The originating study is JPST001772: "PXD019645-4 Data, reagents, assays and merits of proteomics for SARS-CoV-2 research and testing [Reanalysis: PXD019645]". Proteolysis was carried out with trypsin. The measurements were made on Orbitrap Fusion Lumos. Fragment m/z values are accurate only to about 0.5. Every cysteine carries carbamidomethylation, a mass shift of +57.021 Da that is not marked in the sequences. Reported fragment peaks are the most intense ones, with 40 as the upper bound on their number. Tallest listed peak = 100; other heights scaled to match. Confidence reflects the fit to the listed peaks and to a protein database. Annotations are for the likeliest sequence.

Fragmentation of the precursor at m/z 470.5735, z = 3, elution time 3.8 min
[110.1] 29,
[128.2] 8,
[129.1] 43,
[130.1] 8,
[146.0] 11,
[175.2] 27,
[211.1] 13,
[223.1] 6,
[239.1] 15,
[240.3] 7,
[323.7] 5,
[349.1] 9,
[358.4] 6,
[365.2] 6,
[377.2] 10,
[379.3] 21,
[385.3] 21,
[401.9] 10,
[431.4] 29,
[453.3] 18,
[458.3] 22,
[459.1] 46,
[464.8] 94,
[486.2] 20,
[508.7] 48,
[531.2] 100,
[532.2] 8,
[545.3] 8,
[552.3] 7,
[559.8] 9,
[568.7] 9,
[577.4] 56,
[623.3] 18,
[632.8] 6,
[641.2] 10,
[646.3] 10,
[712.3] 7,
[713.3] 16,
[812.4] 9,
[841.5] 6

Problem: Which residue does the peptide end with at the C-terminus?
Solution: That is arginine (R).

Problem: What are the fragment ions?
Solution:
m/z 175.2: y1
m/z 531.2: y4
m/z 646.3: y5
m/z 323.7: y5++
m/z 401.9: y6++
m/z 458.3: y7++
m/z 508.7: y8++
m/z 577.4: y9++
m/z 385.3: y9+++
m/z 641.2: y10++
m/z 129.1: b2++
m/z 239.1: b2-H2O
m/z 377.2: b3-NH3
m/z 431.4: b7-H2O++
m/z 545.3: b9-H2O++
m/z 464.8: p-H2O+++
m/z 110.1: imm. H
m/z 532.2: y4 isotope

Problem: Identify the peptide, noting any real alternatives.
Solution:
1. QQHTLRDPMQR 99%

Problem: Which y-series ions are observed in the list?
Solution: y1, y4, y5, y6, y7, y8, y9 and y10.

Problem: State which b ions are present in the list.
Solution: b2.

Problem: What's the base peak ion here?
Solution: At m/z 531.2 the ion is y4, which denotes the last 4 residues (PMQR), charge 1+.